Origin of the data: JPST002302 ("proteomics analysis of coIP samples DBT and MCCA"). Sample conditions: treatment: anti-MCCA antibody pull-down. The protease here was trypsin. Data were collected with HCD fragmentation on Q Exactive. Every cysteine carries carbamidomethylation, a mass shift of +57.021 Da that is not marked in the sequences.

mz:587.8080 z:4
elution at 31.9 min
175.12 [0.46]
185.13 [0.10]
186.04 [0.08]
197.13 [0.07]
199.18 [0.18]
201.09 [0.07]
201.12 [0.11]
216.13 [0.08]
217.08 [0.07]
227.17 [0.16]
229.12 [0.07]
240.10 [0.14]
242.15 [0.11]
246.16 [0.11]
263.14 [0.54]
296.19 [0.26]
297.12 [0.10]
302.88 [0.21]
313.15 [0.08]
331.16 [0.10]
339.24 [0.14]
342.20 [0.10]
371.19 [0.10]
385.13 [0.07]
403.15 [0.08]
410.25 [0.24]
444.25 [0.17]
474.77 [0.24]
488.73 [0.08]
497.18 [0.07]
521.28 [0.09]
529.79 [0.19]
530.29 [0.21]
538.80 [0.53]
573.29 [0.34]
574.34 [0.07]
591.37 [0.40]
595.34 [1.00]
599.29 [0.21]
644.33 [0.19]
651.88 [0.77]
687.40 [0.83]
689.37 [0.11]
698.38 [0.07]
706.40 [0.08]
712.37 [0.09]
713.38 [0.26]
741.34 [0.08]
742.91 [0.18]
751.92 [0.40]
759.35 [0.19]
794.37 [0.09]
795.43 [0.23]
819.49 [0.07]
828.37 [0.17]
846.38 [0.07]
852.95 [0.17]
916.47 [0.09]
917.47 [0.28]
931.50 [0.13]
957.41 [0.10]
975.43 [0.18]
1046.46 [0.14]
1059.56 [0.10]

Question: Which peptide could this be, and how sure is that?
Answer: KSDLEAN(deam)SEALIQEIDFLRR [very high]

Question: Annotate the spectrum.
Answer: y9(2+) 595.34 | y11(2+) 687.40 | y10(2+) 651.88 | y8(2+) 538.80 | y1 175.12 | y4 591.37 | y12(2+) 751.92 | b5 573.29 | y4(2+) 296.19 | y6(2+) 410.25 | y7(2+) 474.77 | y13(2+) 795.43 | y8-NH3(2+) 530.29 | b6 644.33 | b7 759.35 | y8-H2O(2+) 529.79 | int LI-CO 199.18 | b9 975.43 | y12-H2O(2+) 742.91 | b4 444.25 | y14(2+) 852.95 | b8-H2O 828.37 | int LI 227.17 | b10 1046.46 | y7-NH3 931.50 | y5-NH3 689.37 | int DL-CO 201.12 | int IQ 242.15 | b9-H2O 957.41 | y8-NH3 1059.56 | int AL 185.13 | b3 331.16 | int IQE 371.19 | y5 706.40 | b7-H2O 741.34 | b3-H2O 313.15 | int EAN(deam)S 403.15 | b2 216.13 | int DL 229.12 | b8 846.38 | int SE 217.08 | y4-NH3 574.34 | int EA 201.09 | y6 819.49

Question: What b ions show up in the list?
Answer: b2, b3, b4, b5, b6, b7, b8, b9 and b10.

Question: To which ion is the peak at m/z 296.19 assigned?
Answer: That peak, m/z 296.19, is y4(2+): the last 4 residues (FLRR), charge 2+.

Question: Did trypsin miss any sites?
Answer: Missed cleavages: 2; C-terminal to K1 and R19.